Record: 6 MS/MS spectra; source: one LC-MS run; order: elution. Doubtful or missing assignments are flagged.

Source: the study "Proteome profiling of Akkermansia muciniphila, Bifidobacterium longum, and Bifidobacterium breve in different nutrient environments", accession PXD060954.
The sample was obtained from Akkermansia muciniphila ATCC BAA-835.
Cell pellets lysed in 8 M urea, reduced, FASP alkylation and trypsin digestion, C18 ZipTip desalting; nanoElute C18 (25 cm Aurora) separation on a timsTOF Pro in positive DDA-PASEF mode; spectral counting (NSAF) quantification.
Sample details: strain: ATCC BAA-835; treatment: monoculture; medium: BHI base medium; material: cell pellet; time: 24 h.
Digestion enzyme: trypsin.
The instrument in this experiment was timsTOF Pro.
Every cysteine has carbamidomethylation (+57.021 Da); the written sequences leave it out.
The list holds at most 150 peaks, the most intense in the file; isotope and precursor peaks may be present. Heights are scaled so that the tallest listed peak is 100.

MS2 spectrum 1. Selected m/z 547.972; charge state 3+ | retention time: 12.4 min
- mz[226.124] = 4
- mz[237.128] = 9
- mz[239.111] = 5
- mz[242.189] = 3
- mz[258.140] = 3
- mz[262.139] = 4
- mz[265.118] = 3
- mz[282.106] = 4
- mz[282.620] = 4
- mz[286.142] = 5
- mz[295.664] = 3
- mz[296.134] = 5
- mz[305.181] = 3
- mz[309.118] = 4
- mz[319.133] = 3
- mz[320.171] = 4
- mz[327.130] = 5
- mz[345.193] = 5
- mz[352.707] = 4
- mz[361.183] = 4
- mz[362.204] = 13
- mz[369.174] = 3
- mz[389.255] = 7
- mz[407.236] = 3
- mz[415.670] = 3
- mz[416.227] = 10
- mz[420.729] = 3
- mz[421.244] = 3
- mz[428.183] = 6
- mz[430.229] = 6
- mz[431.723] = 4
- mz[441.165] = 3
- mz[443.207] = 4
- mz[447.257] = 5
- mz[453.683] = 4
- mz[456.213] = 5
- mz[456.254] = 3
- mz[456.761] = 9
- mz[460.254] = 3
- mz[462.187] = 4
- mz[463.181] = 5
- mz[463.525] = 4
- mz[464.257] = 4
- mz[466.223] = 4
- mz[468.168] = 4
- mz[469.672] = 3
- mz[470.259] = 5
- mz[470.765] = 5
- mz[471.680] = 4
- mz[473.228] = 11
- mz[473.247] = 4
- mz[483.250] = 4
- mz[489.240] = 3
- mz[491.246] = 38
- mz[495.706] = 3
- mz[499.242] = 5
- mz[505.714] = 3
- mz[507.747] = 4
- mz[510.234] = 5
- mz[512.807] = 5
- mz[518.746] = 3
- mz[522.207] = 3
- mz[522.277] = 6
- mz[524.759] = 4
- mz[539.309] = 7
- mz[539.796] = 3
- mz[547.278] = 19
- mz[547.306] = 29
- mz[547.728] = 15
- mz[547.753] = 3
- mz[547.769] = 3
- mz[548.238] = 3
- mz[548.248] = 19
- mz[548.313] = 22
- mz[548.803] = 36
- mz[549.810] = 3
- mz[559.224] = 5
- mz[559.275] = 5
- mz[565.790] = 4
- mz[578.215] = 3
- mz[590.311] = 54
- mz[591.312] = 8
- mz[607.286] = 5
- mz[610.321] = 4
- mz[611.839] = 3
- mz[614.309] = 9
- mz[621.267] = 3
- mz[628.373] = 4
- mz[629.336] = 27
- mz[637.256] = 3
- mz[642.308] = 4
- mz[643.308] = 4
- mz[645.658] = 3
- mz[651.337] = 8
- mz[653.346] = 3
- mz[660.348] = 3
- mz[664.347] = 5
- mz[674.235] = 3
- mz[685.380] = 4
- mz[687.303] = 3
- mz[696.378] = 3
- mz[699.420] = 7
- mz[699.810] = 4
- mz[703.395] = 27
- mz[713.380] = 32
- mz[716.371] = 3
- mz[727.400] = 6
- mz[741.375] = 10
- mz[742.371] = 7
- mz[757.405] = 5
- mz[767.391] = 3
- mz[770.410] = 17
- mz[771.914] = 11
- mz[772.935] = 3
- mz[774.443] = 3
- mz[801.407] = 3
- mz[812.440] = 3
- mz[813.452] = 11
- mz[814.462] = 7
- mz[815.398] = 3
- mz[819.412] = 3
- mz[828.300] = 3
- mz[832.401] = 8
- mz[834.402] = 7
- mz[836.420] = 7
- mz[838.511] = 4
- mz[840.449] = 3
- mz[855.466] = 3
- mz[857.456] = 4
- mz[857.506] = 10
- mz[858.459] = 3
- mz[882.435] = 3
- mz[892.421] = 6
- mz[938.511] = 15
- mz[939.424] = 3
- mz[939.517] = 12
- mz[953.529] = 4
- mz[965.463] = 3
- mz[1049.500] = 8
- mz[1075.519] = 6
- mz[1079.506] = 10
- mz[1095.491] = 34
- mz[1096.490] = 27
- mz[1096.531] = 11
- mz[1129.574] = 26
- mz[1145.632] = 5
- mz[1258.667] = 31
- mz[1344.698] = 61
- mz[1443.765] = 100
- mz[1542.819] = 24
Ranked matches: {"VVVSKDET[Dehydrated]VIVEGSAK": 0.85}
Share of listed intensity explained: 37%
Protein's organism: Akkermansia muciniphila
Matched peaks: y3 305.181, y4 362.204, y5 491.246, y6 590.311, y6++ 295.664, y7 703.395, y11 1129.574, y12++ 629.336, y13 1344.698, y14 1443.765, y15 1542.819, y15++ 771.914, b6 628.373, b7 757.405, b8 840.449, b8++ 420.729, b9++ 470.259, y5-H2O 473.228, y7-H2O 685.380, y13-NH3++ 664.347, y14-H2O++ 713.380, internal VSKD 430.229, y6 M+1 591.312

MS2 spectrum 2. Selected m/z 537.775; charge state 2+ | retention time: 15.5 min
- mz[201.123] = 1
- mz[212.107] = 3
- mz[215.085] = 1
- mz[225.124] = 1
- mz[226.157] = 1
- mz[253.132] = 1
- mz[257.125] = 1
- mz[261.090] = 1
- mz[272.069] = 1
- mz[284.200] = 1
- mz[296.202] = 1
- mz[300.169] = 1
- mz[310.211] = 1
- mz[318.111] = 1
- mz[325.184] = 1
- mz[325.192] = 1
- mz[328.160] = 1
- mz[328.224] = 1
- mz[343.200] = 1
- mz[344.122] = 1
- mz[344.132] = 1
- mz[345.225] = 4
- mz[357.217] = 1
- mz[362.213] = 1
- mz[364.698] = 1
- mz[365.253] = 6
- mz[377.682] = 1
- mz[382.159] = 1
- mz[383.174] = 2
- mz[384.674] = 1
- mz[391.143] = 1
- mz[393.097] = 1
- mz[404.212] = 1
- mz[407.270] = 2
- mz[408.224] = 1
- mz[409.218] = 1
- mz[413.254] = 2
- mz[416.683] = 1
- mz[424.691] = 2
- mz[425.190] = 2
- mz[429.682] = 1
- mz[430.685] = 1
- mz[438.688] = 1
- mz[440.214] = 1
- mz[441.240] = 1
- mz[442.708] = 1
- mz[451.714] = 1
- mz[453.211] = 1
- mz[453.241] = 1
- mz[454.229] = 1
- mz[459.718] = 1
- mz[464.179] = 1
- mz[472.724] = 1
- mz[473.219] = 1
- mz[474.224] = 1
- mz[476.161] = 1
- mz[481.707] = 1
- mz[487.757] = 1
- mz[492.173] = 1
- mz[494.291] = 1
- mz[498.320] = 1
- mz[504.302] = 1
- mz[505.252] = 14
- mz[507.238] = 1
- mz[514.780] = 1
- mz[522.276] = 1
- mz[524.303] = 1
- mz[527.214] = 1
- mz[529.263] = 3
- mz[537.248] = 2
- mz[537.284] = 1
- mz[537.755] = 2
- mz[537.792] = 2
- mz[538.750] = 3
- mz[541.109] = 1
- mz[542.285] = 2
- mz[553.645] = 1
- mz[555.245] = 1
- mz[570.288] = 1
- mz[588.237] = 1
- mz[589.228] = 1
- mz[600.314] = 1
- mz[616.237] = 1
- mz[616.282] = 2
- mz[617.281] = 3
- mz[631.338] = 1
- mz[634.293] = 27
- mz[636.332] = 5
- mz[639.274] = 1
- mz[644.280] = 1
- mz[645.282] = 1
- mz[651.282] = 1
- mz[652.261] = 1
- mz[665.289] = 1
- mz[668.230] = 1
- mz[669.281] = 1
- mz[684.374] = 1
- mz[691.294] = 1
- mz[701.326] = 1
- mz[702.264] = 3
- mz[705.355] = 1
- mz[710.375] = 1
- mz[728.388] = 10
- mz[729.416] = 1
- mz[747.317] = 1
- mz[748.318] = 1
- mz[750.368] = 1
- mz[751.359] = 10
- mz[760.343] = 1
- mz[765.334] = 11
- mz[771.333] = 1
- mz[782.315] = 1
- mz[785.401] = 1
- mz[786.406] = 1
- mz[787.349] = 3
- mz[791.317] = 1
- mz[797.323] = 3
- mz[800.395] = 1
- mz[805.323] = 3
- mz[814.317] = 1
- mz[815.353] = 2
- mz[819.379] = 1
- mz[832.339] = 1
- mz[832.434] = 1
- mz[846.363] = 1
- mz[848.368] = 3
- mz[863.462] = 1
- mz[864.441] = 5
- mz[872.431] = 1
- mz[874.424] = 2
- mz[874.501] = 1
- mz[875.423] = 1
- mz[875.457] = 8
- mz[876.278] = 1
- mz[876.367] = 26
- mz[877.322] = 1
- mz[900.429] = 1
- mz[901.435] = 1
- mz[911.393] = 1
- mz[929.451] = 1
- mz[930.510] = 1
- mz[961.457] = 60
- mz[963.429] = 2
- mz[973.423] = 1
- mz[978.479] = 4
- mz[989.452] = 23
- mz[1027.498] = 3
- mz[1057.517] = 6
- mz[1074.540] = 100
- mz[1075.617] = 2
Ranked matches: {"LLT[Dehydrated]MECGIR": 0.90}
Share of listed intensity explained: 52%
Protein's organism: Akkermansia muciniphila
Matched peaks: y3 345.225, y4 505.252, y4++ 253.132, y5 634.293, y6 765.334, y6++ 383.174, y7 848.368, y7++ 424.691, y8 961.457, b3 310.211, b5 570.288, b7 787.349, b8 900.429, y5-H2O 616.282, y5-NH3 617.281, y6-H2O 747.317, y8-NH3++ 472.724, a8 872.431, precursor-NH3++ 529.263, precursor 1074.540, y7++ M+1 425.190, y6-H2O M+1 748.318

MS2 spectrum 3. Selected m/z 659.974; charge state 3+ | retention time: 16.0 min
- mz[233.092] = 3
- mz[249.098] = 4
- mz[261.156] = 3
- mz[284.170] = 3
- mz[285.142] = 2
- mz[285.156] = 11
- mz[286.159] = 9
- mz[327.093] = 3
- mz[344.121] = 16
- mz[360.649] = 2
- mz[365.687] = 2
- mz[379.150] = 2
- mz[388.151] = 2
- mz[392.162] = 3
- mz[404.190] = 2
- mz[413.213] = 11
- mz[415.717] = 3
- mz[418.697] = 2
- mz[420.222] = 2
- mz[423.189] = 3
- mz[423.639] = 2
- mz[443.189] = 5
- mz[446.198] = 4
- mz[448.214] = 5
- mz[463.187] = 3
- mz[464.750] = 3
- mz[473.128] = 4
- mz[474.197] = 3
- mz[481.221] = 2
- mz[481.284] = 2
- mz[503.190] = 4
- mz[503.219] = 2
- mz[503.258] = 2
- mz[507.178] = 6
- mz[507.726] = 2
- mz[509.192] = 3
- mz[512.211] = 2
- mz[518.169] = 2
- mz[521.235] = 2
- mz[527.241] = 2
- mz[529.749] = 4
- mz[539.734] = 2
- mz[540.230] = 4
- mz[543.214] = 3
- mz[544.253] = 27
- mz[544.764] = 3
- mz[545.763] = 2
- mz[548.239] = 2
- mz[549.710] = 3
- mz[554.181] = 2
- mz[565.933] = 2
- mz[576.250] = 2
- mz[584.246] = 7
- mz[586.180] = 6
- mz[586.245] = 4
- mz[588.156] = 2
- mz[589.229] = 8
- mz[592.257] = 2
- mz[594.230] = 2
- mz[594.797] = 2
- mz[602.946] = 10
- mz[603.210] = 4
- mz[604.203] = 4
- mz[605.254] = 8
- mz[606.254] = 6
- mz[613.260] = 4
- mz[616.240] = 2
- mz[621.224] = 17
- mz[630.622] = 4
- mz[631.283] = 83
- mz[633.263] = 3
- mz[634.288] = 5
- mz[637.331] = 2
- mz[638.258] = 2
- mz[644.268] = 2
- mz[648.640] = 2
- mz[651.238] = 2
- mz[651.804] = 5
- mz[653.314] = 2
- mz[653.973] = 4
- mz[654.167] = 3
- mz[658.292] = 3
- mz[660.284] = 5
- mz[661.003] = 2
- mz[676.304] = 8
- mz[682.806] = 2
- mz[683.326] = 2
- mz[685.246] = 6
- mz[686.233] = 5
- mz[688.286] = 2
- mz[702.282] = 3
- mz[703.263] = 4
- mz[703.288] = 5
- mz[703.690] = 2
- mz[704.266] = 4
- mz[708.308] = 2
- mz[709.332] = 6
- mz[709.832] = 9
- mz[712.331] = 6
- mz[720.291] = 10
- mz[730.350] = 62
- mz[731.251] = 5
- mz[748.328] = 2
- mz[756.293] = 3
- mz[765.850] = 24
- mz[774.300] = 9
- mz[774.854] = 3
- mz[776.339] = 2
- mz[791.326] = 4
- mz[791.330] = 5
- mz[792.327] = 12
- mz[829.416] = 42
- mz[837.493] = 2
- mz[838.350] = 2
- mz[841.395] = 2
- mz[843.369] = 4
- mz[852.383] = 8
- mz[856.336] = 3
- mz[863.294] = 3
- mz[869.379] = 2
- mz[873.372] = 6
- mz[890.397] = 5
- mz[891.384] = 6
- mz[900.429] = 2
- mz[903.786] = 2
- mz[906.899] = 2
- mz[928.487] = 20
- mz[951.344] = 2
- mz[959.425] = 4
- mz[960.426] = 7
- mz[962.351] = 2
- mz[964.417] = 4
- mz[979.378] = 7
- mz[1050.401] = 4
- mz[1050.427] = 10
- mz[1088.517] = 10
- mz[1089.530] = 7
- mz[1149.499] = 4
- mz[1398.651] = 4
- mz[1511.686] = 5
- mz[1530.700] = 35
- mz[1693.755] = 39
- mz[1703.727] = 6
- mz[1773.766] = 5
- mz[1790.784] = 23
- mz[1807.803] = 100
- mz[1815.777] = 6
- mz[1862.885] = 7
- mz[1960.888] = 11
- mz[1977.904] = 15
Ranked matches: {"AVNYNNDVCVVVSMEHK": 0.99}
Share of listed intensity explained: 59%
Protein's organism: Akkermansia muciniphila
Termini: one end was not made by the enzyme
Matched peaks: y2 284.170, y3 413.213, y4 544.253, y5 631.283, y6 730.350, y6++ 365.687, y7 829.416, y8 928.487, y8++ 464.750, y9 1088.517, y9++ 544.764, y11++ 651.804, y13 1530.700, y13++ 765.850, y14 1693.755, y15 1807.803, b3 285.156, b4 448.214, b6 676.304, b7 791.330, b8 890.397, b9 1050.427, b10 1149.499, y6-H2O 712.331, y12-H2O 1398.651, y15-NH3 1790.784, b6-H2O 658.292, b7-NH3 774.300, b8-NH3 873.372, a4 420.222, precursor-H2O+++ 653.973, precursor 1977.904, internal NND 344.121, internal NNDV 443.189, internal DVCV 474.197, internal YNND 507.178, y9 M+1 1089.530

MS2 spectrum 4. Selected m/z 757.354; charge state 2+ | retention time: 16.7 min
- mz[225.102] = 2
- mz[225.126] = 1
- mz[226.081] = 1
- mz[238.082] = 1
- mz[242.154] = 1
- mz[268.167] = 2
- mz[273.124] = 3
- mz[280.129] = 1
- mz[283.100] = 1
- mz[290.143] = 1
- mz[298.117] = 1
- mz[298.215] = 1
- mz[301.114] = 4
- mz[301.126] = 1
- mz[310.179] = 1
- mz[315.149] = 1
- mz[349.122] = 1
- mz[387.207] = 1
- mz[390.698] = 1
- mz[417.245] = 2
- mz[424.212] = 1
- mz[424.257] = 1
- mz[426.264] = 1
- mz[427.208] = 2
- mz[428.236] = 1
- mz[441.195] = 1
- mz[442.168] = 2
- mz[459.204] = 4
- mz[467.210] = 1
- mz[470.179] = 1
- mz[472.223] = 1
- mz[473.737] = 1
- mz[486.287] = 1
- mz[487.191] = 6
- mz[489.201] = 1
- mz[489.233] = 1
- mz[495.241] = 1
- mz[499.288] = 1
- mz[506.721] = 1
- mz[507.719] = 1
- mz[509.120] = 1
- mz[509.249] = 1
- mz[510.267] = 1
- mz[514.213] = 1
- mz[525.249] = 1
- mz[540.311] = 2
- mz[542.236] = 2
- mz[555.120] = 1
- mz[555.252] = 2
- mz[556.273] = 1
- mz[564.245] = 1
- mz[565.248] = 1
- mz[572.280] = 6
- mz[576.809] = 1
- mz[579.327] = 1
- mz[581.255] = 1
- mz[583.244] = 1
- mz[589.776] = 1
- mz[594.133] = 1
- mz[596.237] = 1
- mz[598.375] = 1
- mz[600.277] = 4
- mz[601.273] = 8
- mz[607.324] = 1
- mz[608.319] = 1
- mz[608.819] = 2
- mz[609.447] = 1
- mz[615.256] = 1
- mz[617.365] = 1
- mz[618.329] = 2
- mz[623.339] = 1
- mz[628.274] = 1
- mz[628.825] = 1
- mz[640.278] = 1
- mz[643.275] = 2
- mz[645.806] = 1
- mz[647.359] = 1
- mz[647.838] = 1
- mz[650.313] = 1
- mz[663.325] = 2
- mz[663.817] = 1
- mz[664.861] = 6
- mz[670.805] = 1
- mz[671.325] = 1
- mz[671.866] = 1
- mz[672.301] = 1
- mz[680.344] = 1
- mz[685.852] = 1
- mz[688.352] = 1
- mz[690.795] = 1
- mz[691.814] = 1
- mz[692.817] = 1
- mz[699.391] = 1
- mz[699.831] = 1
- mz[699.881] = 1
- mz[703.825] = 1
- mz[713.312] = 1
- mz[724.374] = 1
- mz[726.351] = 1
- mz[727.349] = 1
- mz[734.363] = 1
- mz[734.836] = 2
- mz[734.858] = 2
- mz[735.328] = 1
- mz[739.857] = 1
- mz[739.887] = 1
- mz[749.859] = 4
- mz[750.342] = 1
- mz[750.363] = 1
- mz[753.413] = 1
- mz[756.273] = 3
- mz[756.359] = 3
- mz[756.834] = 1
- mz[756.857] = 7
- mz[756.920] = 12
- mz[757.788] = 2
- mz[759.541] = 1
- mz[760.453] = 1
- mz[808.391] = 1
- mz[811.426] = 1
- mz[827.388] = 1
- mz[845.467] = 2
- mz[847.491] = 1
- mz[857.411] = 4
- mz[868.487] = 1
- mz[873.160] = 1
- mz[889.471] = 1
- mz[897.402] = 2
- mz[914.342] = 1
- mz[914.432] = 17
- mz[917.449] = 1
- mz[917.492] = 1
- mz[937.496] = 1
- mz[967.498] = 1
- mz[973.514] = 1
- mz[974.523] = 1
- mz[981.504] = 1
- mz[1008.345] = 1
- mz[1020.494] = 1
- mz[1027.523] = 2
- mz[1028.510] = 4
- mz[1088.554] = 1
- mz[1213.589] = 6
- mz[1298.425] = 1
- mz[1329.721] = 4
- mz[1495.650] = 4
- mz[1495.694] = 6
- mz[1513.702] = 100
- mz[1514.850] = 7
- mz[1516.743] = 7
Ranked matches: {"N[Deamidated]GQWIGTLTDHDR": 0.95}
Share of listed intensity explained: 44%
Protein's organism: Akkermansia muciniphila
Matched peaks: y2 290.143, y3 427.208, y4 542.236, y5 643.275, y7 857.411, y8 914.432, y9 1027.523, y10 1213.589, y11++ 671.325, y12++ 699.831, b3 301.114, b4 487.191, b5 600.277, y8-NH3 897.402, b3-H2O 283.100, b5-NH3 583.244, b6-NH3 640.278, a3 273.124, a5 572.280, precursor 1513.702

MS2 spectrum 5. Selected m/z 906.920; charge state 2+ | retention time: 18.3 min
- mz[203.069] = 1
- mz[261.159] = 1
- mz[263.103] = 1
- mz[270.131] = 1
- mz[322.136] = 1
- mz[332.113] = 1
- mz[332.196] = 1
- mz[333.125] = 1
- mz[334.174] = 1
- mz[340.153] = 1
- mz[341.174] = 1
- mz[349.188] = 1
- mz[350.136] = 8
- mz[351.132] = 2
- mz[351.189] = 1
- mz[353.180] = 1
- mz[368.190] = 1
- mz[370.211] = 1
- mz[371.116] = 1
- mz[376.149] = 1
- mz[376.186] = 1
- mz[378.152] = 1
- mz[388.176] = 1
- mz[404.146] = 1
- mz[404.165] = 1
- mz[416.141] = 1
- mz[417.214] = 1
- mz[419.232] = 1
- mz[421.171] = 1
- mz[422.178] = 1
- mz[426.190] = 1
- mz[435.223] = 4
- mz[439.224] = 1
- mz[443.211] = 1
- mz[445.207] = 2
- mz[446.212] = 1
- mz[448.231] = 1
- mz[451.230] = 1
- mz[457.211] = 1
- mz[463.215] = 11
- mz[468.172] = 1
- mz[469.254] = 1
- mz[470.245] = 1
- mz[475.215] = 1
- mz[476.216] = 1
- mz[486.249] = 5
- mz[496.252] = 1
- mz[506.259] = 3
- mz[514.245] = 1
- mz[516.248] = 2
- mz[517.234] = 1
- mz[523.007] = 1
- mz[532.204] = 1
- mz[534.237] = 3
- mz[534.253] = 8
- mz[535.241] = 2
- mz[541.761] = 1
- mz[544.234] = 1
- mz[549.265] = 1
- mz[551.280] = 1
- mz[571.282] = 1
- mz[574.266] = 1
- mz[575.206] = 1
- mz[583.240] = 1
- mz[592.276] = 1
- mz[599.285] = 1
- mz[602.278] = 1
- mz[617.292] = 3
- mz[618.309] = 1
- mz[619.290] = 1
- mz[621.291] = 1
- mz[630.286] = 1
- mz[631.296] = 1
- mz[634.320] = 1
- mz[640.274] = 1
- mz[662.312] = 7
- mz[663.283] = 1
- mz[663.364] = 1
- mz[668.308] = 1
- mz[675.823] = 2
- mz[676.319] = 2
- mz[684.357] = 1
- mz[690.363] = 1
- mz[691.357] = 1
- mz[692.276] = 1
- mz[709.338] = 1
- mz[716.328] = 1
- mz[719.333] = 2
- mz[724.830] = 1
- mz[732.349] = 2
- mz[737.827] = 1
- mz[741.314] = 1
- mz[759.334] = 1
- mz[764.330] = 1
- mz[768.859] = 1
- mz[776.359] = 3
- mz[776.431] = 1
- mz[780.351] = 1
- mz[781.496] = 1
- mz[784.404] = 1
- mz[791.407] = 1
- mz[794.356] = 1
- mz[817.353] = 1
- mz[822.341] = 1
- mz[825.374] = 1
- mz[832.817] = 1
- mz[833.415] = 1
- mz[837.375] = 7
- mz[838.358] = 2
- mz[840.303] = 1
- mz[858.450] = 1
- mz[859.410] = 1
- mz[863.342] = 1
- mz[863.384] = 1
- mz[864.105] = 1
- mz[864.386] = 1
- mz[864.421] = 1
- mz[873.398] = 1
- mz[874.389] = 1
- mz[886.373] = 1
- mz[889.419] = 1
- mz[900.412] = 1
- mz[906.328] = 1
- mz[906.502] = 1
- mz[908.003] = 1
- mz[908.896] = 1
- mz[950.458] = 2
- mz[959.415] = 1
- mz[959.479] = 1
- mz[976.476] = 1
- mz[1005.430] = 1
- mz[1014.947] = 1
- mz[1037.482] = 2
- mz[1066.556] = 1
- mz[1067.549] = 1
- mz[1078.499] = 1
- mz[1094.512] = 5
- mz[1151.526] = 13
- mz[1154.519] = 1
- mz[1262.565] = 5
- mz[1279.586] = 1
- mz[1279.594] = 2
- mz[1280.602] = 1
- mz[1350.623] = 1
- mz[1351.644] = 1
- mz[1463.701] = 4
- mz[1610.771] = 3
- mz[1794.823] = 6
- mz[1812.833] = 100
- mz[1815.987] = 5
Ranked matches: {"SDFLAQGGSLGYMHAMK": 0.99}
Share of listed intensity explained: 73%
Protein's organism: Akkermansia muciniphila
Termini: one end was not made by the enzyme
Matched peaks: y3 349.188, y4 486.249, y5 617.292, y6 780.351, y7 837.375, y8 950.458, y9 1037.482, y10 1094.512, y11 1151.526, y12 1279.594, y13 1350.623, y13++ 675.823, y14 1463.701, y14++ 732.349, y15 1610.771, b2 203.069, b3 350.136, b4 463.215, b5 534.253, b6 662.312, b7 719.333, b8 776.359, b9 863.384, b10 976.476, y12-NH3 1262.565, y12-H2O++ 631.296, b4-H2O 445.207, b5-H2O 516.248, b8-NH3 759.334, a3 322.136, a4 435.223, a5 506.259, a6 634.320, precursor 1812.833, internal FL 261.159, internal DF 263.103, internal FLA 332.196, internal LGY 334.174, internal LAQG 370.211, internal DFL 376.186, b4-H2O M+1 446.212, y13++ M+1 676.319, y12 M+1 1280.602

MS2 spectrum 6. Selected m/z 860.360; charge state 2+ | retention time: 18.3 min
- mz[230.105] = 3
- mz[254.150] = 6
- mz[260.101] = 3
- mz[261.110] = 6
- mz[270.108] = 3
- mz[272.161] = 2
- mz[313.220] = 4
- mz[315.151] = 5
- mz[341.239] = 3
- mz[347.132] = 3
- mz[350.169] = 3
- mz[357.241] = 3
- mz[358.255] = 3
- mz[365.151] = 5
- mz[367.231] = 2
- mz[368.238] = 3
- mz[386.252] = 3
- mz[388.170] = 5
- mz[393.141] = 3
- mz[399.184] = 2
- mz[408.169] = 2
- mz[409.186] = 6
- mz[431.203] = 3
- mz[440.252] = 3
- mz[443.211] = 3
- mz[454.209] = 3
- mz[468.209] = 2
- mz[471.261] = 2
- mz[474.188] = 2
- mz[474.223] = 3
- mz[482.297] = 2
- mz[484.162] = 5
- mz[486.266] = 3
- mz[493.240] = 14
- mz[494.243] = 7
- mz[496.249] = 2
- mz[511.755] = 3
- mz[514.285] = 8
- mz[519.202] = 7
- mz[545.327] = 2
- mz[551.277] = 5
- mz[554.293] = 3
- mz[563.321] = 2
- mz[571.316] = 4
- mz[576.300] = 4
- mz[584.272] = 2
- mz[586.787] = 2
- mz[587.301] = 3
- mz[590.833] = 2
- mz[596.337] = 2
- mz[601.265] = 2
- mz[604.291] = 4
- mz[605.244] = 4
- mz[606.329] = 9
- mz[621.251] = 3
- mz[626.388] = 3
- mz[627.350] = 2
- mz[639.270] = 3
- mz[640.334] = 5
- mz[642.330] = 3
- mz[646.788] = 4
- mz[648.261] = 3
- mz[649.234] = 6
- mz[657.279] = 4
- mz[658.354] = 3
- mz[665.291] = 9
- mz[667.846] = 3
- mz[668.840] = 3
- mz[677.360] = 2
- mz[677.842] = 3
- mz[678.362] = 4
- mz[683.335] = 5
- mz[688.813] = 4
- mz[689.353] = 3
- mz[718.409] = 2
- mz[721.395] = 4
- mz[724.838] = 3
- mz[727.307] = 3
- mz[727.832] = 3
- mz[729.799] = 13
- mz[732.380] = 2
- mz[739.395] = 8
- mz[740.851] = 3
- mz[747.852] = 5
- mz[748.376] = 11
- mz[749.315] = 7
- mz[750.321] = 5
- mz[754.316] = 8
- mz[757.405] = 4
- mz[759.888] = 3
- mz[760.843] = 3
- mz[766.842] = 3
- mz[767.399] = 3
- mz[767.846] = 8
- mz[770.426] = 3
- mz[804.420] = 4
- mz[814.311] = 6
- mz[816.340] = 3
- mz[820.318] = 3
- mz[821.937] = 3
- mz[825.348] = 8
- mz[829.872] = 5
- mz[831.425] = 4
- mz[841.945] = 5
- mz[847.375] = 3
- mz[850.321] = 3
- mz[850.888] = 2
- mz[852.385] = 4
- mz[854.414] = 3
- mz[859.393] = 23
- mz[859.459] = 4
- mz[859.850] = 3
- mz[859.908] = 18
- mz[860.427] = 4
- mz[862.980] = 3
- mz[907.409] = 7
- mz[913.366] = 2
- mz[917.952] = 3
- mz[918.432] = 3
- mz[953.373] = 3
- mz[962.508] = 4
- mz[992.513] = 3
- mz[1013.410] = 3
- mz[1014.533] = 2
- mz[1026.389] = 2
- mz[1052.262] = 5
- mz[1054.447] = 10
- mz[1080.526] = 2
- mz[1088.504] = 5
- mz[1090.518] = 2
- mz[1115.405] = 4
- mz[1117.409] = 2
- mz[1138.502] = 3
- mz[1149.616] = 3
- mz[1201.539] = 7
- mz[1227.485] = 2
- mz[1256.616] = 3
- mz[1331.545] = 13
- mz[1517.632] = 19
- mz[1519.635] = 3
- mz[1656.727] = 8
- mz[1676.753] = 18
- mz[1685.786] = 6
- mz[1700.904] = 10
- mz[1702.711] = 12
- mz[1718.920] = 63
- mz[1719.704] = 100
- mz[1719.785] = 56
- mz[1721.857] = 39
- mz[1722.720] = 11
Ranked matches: unknown